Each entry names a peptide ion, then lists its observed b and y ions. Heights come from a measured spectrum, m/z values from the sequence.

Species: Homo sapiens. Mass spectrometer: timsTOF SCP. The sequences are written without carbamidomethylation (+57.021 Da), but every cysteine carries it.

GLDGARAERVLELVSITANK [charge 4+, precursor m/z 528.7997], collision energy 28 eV
332.193 35 y3+
433.241 64 y4+
544.322 62 y10++
546.325 44 y5+
633.357 57 y6+
634.341 100 b12++
690.883 85 b13++
732.425 51 y7+
740.418 70 b14++
783.934 67 b15++

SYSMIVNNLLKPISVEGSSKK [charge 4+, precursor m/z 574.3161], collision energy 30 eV
251.103 69 b2+
506.293 33 y5+
516.290 49 y10++
580.338 45 y11++
635.336 45 y6+
636.880 100 y12++
693.422 29 y13++
734.404 24 y7+
821.436 32 y8+
913.541 41 y17++
1022.498 40 b9+
1031.573 24 y10+
1263.677 27 b11+

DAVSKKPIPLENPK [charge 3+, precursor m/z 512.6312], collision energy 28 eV
244.166 29 y2+
286.140 27 b3+
349.198 100 y6++
358.208 23 y3+
405.740 30 y7++
420.253 36 b8++
487.251 22 y4+
501.267 17 b5+
518.313 56 y9++
600.335 15 y5+
625.877 46 y11++
629.362 19 b6+
675.411 36 y12++
697.388 75 y6+
726.414 12 b7+
810.472 30 y7+
839.499 18 b8+
907.525 34 y8+

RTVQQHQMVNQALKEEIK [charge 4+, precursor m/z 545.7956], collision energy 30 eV
258.156 36 b2+
260.197 46 y2+
357.224 37 b3+
375.704 100 b6++
439.733 41 b7++
485.283 44 b4+
505.253 63 b8++
518.282 35 y4+
536.803 34 y9++
554.788 54 b9++
586.338 52 y10++
611.809 35 b10++
613.342 72 b5+
646.377 22 y5+
675.838 39 b11++
711.357 39 b12++
715.887 47 y12++
750.401 35 b6+
759.461 70 y6+
767.899 30 b13++
784.417 36 y13++
830.498 26 y7+
848.446 35 y14++
958.557 27 y8+
1072.600 19 y9+

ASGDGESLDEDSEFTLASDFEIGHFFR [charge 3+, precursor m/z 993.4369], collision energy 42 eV
517.189 9 b6+
526.769 100 y8++
604.221 92 b7+
663.317 82 y11++
717.305 90 b8+
776.420 88 y6+
961.375 64 b10+
1131.503 67 y19++
1292.476 93 b13+